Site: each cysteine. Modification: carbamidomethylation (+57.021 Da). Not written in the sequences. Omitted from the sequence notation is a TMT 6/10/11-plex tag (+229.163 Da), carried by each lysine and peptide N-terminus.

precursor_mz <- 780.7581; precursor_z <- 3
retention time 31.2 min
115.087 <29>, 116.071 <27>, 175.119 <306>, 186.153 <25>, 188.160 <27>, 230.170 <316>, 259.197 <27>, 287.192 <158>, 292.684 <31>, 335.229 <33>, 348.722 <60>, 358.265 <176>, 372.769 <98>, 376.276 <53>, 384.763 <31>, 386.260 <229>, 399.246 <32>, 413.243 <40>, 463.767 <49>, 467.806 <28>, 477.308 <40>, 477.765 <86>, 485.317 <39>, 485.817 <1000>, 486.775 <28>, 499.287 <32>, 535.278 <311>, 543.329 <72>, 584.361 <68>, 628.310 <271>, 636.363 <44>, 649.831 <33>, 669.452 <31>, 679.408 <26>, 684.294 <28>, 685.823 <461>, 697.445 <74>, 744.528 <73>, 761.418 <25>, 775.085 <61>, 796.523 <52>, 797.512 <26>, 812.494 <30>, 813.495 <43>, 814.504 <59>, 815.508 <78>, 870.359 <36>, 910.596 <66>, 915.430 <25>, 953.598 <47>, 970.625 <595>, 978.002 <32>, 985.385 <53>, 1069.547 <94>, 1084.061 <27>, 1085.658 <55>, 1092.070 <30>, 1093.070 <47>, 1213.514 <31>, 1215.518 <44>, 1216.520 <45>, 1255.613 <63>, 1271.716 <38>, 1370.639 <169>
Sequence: GVPGREEDADDPEKIVR (confidence 99%)
PTMs: only the fixed ones
Monoisotopic mass: 2339.2487 Da
Precursor mass error: +1.6 ppm
Cleavages seen: 10 of 16
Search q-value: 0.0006
Protein's organism: Mus musculus
Order not fixed by the main ion series: P3-R5, A9-D10, P12-E13, K14-V16
Fragment annotation: 485.817: y6++ | 970.625: y6 | 685.823: b11++ | 230.170: whole tag | 535.278: b8++ | 175.119: y1 | 628.310: b10++ | 386.260: b2 | 358.265: a2 | 1370.639: b11 | 287.192: b1 | 372.769: y4++ | 1069.547: b8 | 477.765: b7++ | 697.445: int(PEKI) | 744.528: y4 | 543.329: y7++ | 584.361: int(PEK) | 1255.613: b10 | 775.085: prec-NH3+++ | 348.722: b5++ | 1085.658: y7 | 953.598: y6-NH3 | 636.363: y9++ | 477.308: y6-NH3++ | 413.243: b6++ | 1271.716: y9 | 978.002: y15++ | 684.294: int(PGREED) | 259.197: a1 | 679.408: b5-NH3

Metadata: organism=Mus musculus. Sample details: strain: C57BL/6 background; material: tibialis anterior muscle; health: mixed: healthy and Duchenne muscular dystrophy models; time: 16 weeks of age; multiplexed genotypes: wild type, mdx, mdx52 (3 mice each); fraction: IEF fraction 39. Enzyme: trypsin. Acquisition details: instrument Q Exactive, fragmentation HCD.